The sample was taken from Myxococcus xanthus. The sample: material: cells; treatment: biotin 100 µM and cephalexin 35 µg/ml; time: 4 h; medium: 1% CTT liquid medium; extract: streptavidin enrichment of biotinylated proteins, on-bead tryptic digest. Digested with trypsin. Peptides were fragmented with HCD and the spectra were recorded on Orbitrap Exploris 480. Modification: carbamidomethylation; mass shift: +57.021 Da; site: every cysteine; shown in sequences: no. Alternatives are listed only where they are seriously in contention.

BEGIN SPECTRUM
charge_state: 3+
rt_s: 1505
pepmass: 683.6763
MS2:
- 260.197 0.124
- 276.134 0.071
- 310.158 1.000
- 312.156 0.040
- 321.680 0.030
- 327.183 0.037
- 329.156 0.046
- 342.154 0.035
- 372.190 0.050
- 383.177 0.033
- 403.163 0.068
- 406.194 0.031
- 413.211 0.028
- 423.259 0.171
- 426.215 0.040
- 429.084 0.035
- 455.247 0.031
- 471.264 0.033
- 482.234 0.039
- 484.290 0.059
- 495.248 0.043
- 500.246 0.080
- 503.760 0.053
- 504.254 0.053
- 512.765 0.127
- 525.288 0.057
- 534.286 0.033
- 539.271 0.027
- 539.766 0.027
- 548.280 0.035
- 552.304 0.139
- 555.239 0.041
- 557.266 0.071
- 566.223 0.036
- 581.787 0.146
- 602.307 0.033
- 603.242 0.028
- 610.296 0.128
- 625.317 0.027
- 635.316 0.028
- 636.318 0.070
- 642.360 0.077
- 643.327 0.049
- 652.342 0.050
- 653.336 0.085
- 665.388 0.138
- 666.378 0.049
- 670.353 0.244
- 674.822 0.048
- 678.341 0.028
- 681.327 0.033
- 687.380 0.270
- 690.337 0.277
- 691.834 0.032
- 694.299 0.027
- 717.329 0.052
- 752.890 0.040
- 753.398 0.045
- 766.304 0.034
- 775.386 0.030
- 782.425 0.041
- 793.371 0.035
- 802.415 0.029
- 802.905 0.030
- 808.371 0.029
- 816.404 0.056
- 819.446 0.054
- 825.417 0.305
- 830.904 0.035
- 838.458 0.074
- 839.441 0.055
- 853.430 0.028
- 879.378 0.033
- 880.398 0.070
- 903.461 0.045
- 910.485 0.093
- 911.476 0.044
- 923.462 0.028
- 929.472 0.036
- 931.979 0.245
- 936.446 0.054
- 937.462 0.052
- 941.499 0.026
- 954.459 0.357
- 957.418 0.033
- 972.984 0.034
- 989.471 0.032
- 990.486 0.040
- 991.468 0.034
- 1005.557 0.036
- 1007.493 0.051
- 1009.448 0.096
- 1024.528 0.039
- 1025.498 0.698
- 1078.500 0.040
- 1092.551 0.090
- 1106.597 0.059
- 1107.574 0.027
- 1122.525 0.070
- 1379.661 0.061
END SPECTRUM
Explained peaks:
* 260.197 = y2 +IK
* 423.259 = y3 +Y
* 552.304 = y4 +E
* 665.388 = y5 +L
* 825.417 = y6 +C
* 413.211 = y6 2+
* 954.459 = y7 +E
* 1025.498 = y8 +A
* 1379.661 = y9 +K[Biotin]
* 690.337 = y9 2+
* 775.386 = y11 2+ +GL
* 903.461 = y13 2+ +KQ
* 931.979 = y14 2+ +G
* 372.190 = b4
* 500.246 = b5 +Q
* 557.266 = b6 +G
* 670.353 = b7 +L
* 1024.528 = b8 +K[Biotin]
* 512.765 = b8 2+
* 548.280 = b9 2+ +A
* 534.286 = y4-H2O
* 936.446 = y7-H2O
* 681.327 = y9-H2O 2+
* 830.904 = y12-NH3 2+
* 923.462 = y14-NH3 2+
* 482.234 = b5-H2O
* 652.342 = b7-H2O
* 1007.493 = b8-NH3
* 503.760 = b8-H2O 2+
* 504.254 = b8-NH3 2+
* 539.271 = b9-H2O 2+
* 539.766 = b9-NH3 2+
* 642.360 = a7
* 403.163 = int. ECL
* 406.194 = int. LEY
* 426.215 = int. K[Biotin]A
* 525.288 = int. GLK[Biotin]
* 566.223 = int. CLEY
What it could be:
1. DAGKQGLK[Biotin]AECLEYIK (good, 90%)
Precursor error: -0.0 ppm; Share of listed intensity explained: 50%; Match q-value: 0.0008; From protein: Antibiotic synthesis protein MbtH (BHS09_15075, A0A4Y6DGP1); Precursor neutral mass: 2048.007 Da; Order not shown by the fragments: D1-A2, I15-K16